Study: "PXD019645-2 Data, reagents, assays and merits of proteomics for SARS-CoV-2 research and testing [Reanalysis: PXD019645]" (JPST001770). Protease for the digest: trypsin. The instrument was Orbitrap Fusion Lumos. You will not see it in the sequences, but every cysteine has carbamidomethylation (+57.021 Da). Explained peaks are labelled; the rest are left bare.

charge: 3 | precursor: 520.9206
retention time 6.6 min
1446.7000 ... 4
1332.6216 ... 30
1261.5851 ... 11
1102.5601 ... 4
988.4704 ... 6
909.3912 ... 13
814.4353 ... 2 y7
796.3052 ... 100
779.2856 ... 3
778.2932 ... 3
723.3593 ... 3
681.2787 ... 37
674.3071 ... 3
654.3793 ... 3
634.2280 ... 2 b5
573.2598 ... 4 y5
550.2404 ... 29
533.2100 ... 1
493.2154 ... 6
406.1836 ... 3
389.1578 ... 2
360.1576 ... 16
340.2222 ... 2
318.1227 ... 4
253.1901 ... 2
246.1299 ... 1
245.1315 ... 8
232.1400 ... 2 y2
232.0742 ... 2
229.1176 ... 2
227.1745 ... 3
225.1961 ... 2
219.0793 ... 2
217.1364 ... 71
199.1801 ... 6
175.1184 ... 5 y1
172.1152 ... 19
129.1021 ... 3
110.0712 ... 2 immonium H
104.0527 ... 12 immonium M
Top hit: HSDM[Oxidation]FLLKPEDGR
Match confidence: 0.90
Chemical formula: C67H105N19O22S; Calculated monoisotopic mass: 1559.7402 Da; Precursor mass error: -0.2 ppm; Share of listed intensity explained: 7%; Backbone bonds with an ion: 5 of 12; Measured neutral mass: 1559.740 Da